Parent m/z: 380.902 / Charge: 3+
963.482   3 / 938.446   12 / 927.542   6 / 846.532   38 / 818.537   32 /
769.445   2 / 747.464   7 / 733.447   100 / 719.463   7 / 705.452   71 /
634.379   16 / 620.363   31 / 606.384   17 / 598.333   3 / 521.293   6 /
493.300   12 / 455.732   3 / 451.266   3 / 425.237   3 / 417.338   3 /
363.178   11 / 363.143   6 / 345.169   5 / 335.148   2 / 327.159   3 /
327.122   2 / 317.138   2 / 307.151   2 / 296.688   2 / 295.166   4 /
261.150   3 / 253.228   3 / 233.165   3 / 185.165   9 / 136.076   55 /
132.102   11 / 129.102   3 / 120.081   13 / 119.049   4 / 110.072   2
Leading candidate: VLHRNLIYL
Conf.: 70%
Competing matches: ILHRNLVYL, 25%
More than one sequence is compatible with the scan.
Precursor neutral mass: 1139.684 Da
Ion assignments under the best match: 733.447 -> b6, 705.452 -> a6, 136.076 -> Y immonium, 846.532 -> b7, 818.537 -> a7, 620.363 -> b5, 132.102 -> y1, 185.165 -> a2, 521.293 -> internal-LHRN, 295.166 -> y2, 110.072 -> H immonium

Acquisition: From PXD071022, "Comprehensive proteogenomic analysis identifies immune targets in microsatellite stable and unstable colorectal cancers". The sample was obtained from Homo sapiens. Recorded for this sample: material: primary tumor tissue (colon); clinical group: colorectal adenocarcinoma; extract: HLA class I peptides (W6/32 immunoprecipitation). These are peptides measured without any protease digest. Instrument used: Orbitrap Ascend.